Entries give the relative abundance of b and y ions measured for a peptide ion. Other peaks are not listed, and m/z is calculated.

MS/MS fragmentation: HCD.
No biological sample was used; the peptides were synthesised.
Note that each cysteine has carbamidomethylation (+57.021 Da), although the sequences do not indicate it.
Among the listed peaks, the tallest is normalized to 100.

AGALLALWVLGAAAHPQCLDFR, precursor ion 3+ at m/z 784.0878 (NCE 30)
129.066 (I=5) "b2" | 175.119 (I=8) "y1" | 200.103 (I=37) "b3" |
313.187 (I=46) "b4" | 322.187 (I=89) "y2" | 426.271 (I=24) "b5" |
437.214 (I=2) "y3" | 497.308 (I=34) "b6" | 536.753 (I=7) "y8^2" |
550.298 (I=2) "y4" | 607.790 (I=8) "y10^2" | 610.392 (I=11) "b7" |
643.309 (I=11) "y11^2" | 671.820 (I=49) "y12^2" | 710.329 (I=5) "y5" |
728.362 (I=56) "y13^2" | 777.896 (I=50) "y14^2" | 796.472 (I=10) "b8" |
870.936 (I=79) "y15^2" | 895.540 (I=6) "b9" | 927.478 (I=44) "y16^2" |
935.440 (I=100) "y7" | 962.996 (I=54) "y17^2" | 1019.538 (I=23) "y18^2" |
1072.499 (I=30) "y8" | 1143.536 (I=21) "y9" | 1214.573 (I=14) "y10" |
1285.611 (I=7) "y11" | 1342.632 (I=27) "y12" | 1455.716 (I=13) "y13" |
1554.785 (I=3) "y14"

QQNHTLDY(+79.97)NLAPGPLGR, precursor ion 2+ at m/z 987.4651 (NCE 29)
175.119 (I=5) "y1" | 232.140 (I=5) "y2" | 442.277 (I=6) "y4" |
499.299 (I=4) "y5" | 508.226 (I=1) "b4" | 596.352 (I=100) "y6" |
609.274 (I=2) "b5" | 667.389 (I=26) "y7" | 722.358 (I=2) "b6" |
780.473 (I=6) "y8" | 802.385 (I=8) "y14^2" | 837.385 (I=1) "b7" |
859.406 (I=8) "y15^2" | 894.516 (I=5) "y9" | 1137.545 (I=19) "y10" |
1252.572 (I=13) "y11" | 1365.656 (I=13) "y12" | 1378.579 (I=2) "b11" |
1466.704 (I=13) "y13" | 1603.763 (I=3) "y14" | 1717.806 (I=1) "y15"

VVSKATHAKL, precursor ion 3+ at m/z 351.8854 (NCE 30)
132.102 (I=11) "y1" | 199.144 (I=28) "b2" | 234.650 (I=3) "y4^2" |
260.197 (I=44) "y2" | 285.174 (I=2) "y5^2" | 320.692 (I=4) "y6^2" |
331.234 (I=25) "y3" | 384.740 (I=33) "y7^2" | 428.256 (I=100) "y8^2" |
468.293 (I=26) "y4" | 477.790 (I=35) "y9^2" | 569.341 (I=28) "y5" |
640.378 (I=95) "y6" | 768.473 (I=17) "y7" | 855.505 (I=21) "y8"

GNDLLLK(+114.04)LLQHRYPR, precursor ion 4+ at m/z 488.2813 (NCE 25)
172.072 (I=17) "b2" | 287.099 (I=13) "b3" | 296.172 (I=1) "y4^2" |
323.851 (I=1) "y7^3" | 361.545 (I=3) "y8^3" | 364.701 (I=5) "y5^2" |
400.183 (I=4) "b4" | 428.730 (I=15) "y6^2" | 442.258 (I=38) "y9^3" |
479.953 (I=62) "y10^3" | 485.272 (I=46) "y7^2" | 513.267 (I=4) "b5" |
517.647 (I=79) "y11^3" | 541.815 (I=70) "y8^2" | 555.342 (I=33) "y12^3" |
593.684 (I=100) "y13^3" | 626.351 (I=11) "b6" | 631.699 (I=4) "y14^3" |
662.883 (I=31) "y9^2" | 719.425 (I=24) "y10^2" | 775.968 (I=15) "y11^2" |
868.489 (I=2) "b7"

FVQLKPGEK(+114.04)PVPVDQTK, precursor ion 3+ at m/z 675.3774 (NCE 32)
147.113 (I=7) "y1" | 247.144 (I=20) "b2" | 248.160 (I=4) "y2" |
344.187 (I=10) "y6^2" | 375.203 (I=23) "b3" | 376.219 (I=10) "y3" |
442.248 (I=2) "y8^2" | 488.287 (I=4) "b4" | 491.246 (I=12) "y4" |
563.317 (I=4) "y9^2" | 571.322 (I=2) "b9^2" | 590.314 (I=4) "y5" |
687.367 (I=100) "y6" | 704.875 (I=39) "y12^2" | 767.443 (I=4) "b13^2" |
768.923 (I=17) "y13^2" | 786.436 (I=6) "y7" | 825.465 (I=11) "y14^2" |
883.488 (I=38) "y8" | 889.494 (I=12) "y15^2" | 899.499 (I=3) "b8" |
939.028 (I=3) "y16^2" | 939.510 (I=2) "b16^2" | 1125.626 (I=2) "y9" |
1141.636 (I=5) "b9" | 1408.743 (I=15) "y12"

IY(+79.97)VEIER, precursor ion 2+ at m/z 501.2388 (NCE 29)
175.119 (I=25) "y1" | 304.162 (I=8) "y2" | 357.121 (I=66) "b2" |
417.246 (I=19) "y3" | 456.189 (I=14) "b3" | 546.288 (I=33) "y4" |
585.232 (I=8) "b4" | 645.357 (I=100) "y5" | 888.386 (I=99) "y6"

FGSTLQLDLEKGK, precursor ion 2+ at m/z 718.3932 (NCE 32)
147.113 (I=13) "y1" | 204.134 (I=55) "y2" | 205.097 (I=52) "b2" |
292.129 (I=24) "b3" | 332.229 (I=61) "y3" | 393.177 (I=9) "b4" |
461.272 (I=30) "y4" | 465.766 (I=7) "y8^2" | 506.261 (I=10) "b5" |
522.308 (I=14) "y9^2" | 572.832 (I=17) "y10^2" | 574.356 (I=47) "y5" |
616.348 (I=25) "y11^2" | 634.320 (I=8) "b6" | 644.859 (I=27) "y12^2" |
689.383 (I=74) "y6" | 747.404 (I=5) "b7" | 802.467 (I=100) "y7" |
862.430 (I=6) "b8" | 930.525 (I=93) "y8" | 975.515 (I=2) "b9" |
1043.609 (I=62) "y9" | 1104.557 (I=6) "b10" | 1144.657 (I=20) "y10" |
1231.689 (I=14) "y11" | 1288.711 (I=14) "y12"

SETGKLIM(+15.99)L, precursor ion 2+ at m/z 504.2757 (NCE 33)
132.102 (I=27) "y1" | 217.082 (I=100) "b2" | 279.137 (I=38) "y2" |
318.130 (I=9) "b3" | 392.221 (I=10) "y3" | 503.246 (I=4) "b5" |
505.305 (I=6) "y4" | 616.330 (I=21) "b6" | 633.400 (I=6) "y5" |
690.422 (I=23) "y6" | 729.414 (I=19) "b7" | 791.470 (I=75) "y7" |
876.450 (I=6) "b8"

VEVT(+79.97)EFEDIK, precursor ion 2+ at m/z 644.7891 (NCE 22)
147.113 (I=38) "y1" | 229.118 (I=100) "b2" | 260.197 (I=41) "y2" |
328.187 (I=17) "b3" | 504.266 (I=19) "y4" | 530.734 (I=43) "y8^2" |
651.335 (I=44) "y5" | 961.391 (I=47) "y7" | 1029.381 (I=22) "b8" |
1060.460 (I=97) "y8" | 1142.465 (I=21) "b9"